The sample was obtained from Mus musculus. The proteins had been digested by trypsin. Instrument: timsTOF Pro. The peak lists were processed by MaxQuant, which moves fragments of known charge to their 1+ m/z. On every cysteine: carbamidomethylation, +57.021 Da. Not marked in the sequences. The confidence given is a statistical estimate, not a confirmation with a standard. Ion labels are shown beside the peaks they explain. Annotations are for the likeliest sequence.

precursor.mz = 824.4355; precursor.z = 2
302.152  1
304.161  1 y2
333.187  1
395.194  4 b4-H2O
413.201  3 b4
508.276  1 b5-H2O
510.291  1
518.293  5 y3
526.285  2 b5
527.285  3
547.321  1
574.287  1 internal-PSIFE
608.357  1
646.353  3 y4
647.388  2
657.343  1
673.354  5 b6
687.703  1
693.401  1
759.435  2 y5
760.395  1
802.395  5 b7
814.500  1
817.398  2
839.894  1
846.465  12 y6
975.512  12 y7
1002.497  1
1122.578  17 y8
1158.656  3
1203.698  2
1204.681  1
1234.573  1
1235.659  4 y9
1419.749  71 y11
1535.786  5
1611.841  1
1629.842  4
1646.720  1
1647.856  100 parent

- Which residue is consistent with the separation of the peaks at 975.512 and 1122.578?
  They sit 147.066 apart, and that matches phenylalanine (F) (residue mass 147.068).

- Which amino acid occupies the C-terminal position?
  Arginine (R).

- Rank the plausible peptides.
  LDPSIFESLQK[+86.0368]ER (90%)

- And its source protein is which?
  RuvB-like 1 (Ruvbl1, P60122), residues 172 to 184.

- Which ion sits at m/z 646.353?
  mz=646.353; ion=y4; description=the last 4 residues (QKER), charge 1+